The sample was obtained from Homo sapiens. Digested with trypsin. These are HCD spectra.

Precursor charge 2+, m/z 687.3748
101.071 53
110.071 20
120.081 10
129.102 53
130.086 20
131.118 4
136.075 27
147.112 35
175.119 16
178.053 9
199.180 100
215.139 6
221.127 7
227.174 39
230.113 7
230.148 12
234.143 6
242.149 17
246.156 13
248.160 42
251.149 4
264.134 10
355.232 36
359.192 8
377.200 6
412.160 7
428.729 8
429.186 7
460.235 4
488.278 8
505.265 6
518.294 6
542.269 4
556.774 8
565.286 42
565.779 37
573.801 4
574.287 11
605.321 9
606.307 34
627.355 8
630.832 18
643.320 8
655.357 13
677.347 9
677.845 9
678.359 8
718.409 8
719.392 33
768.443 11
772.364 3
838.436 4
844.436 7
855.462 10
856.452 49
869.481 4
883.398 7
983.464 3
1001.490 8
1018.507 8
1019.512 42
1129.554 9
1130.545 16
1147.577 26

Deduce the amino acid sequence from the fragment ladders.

In neutral form, the 2+ precursor at m/z 687.3748 has a mass of 1372.735 Da.

y series | from C-terminus | start H2O + H+ (19.018):
y1 147.112: +128.094 = K
y2 248.160: +101.048 = T
y3 377.200: +129.040 = tentatively E
y4 505.265: +128.065 = Q
y5 606.307: +101.042 = T
y6 719.392: +113.085 = L/I
y7 856.452: +137.060 = H
y8 1019.512: +163.060 = Y
y9 1147.577: +128.065 = Q
MH+ - last y ion: 226.17 = tentatively L/I + L/I

The b ions, taken from the N-terminus, build up from a proton (1.007):
b2 227.174: +226.167 = tentatively L/I + L/I
b3 355.232: +128.058 = Q
b4 518.294: +163.062 = Y
b5 655.357: +137.063 = H
b6 768.443: +113.086 = L/I
b7 869.481: +101.038 = T

Reading, N- to C-terminus: <226.167>QYHLTQ<129.040>TK (unresolved stretches are given as masses). L = Leu or Ile.

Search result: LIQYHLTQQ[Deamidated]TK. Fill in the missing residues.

The gap of 226.167 is LI, calculated 226.168.
The gap of 129.040 is Q[Deamidated], calculated 129.043.
The peptide's calculated mass is 1372.735 Da.

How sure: probable, 95%
Fragment matches: 101.071 -> imm. Q, 110.071 -> imm. H, 129.102 -> y1-H2O, 130.086 -> y1-NH3, 136.075 -> imm. Y, 147.112 -> y1, 199.180 -> a2, 215.139 -> int LT, 227.174 -> b2, 230.113 -> int TQ, 230.148 -> y2-H2O, 242.149 -> int IQ, 248.160 -> y2, 251.149 -> int HL, 355.232 -> b3, 359.192 -> y3-H2O, 377.200 -> y3, 428.729 -> y7 2+, 429.186 -> int QYH, 505.265 -> y4, 518.294 -> b4, 542.269 -> int IQYH, 565.286 -> y9-H2O 2+, 565.779 -> y9-NH3 2+, 574.287 -> y9 2+, 605.321 -> b10-H2O 2+, 606.307 -> y5, 627.355 -> a5, 630.832 -> y10 2+, 655.357 -> b5, 678.359 -> precursor-H2O 2+, 719.392 -> y6, 768.443 -> b6, 838.436 -> y7-H2O, 856.452 -> y7, 869.481 -> b7, 1001.490 -> y8-H2O, 1019.512 -> y8, 1129.554 -> y9-H2O, 1130.545 -> y9-NH3, 1147.577 -> y9